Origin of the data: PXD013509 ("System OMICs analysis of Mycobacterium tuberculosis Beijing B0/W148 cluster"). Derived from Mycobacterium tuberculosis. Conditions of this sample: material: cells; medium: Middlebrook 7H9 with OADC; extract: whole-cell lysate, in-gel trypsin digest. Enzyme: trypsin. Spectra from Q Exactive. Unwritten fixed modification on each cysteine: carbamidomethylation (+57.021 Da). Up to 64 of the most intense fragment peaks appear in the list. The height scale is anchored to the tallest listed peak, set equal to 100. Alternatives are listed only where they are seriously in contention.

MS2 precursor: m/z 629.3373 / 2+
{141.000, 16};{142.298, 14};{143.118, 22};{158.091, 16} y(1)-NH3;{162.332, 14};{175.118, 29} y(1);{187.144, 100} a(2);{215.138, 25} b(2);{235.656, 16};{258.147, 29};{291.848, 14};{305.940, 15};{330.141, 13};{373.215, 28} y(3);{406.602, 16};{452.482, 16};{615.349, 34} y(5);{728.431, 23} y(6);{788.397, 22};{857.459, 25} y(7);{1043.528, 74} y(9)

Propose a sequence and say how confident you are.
{"TLGEELLEPTR": 0.99}